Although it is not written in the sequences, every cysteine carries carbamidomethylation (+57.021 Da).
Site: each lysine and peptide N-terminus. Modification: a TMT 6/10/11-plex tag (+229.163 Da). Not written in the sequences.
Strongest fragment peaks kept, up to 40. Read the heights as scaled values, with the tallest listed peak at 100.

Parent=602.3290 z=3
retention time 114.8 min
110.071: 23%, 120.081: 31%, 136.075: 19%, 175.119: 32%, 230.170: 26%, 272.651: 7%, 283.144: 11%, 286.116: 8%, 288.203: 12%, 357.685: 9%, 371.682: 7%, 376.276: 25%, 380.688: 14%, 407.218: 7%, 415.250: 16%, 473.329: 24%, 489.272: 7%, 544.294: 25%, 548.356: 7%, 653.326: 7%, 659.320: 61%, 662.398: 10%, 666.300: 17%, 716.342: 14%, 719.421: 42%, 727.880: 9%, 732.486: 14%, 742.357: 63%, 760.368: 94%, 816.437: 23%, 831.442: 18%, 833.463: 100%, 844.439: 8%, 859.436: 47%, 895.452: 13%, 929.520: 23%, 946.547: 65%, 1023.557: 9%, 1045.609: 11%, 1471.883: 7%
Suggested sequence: GQEDTVLNGNFIIR
Certainty: 99%
Monoisotopic mass: 1803.9682 Da; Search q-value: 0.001; Source protein: Inter-alpha-trypsin inhibitor heavy chain 4 (ITIH4, A0ABI7XZM6); Location: 281-294; Measured neutral mass: 1803.965 Da; Specificity: one end was not made by the enzyme; Order not fixed by the main ion series: G1-Q2, F11-I12
Peak identities: 120.08 immonium F, 175.12 y1, 230.17 cleaved tag, 286.12 int NGN, 288.20 y2, 415.25 b2, 544.29 b3, 548.36 y4, 659.32 b4, 662.40 y5, 719.42 y6, 742.36 b5-H2O, 760.37 b5, 816.44 y7-NH3, 831.44 a6, 833.46 y7, 859.44 b6, 929.52 y8-NH3, 946.55 y8, 1045.61 y9

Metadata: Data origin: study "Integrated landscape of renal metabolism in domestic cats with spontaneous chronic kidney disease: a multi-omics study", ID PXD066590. Sample: Felis catus. Sample conditions: material: kidney medulla. Proteins were subjected to digestion with trypsin. For these measurements the instrument was Orbitrap Fusion Lumos.